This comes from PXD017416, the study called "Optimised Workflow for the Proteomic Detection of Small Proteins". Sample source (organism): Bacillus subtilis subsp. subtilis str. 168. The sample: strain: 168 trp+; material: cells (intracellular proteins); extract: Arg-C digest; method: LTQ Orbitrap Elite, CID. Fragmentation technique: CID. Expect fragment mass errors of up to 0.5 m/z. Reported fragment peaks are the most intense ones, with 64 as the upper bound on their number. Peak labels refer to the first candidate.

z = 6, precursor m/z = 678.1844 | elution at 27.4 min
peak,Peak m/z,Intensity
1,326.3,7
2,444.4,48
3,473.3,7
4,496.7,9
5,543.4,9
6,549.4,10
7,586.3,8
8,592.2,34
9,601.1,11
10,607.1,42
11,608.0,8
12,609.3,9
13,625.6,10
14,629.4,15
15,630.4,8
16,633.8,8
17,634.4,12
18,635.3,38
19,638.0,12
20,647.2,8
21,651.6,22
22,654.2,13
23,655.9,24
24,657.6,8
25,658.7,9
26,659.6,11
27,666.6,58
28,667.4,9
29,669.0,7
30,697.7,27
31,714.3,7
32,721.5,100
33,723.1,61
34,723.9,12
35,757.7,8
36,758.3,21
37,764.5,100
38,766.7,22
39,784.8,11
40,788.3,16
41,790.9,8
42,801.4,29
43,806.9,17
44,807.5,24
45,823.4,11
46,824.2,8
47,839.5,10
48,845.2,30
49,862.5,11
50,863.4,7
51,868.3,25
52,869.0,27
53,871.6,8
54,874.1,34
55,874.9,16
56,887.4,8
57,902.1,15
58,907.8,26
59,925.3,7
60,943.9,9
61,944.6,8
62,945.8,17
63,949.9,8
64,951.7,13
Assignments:
887.4 y8
444.4 y8²⁺
607.1 y11²⁺ +PLD
764.5 y21³⁺
874.1 y24³⁺ +SNQ
807.5 b7
496.7 b9²⁺ +AN
609.3 b11²⁺ +PQ
638.0 b12²⁺ +G
666.6 b13²⁺ +G
723.1 b14²⁺ +I
766.7 b15²⁺ +S
Suggested sequence: KHSKPTQANPQGGISNQEAPIHVSNVMPLDPKTGEVTR isolated at M+1
How sure: low
Not ruled out: KHSKPTQANPQGGISNQEAPIHVSN[+0.9840]VMPLDPKTGEVTR [very low]; KHSKPTQANPQGGISNQ[+0.9840]EAPIHVSNVMPLDPKTGEVTR [very low]
Neutral mass: 4063.063 Da (M+1 peak)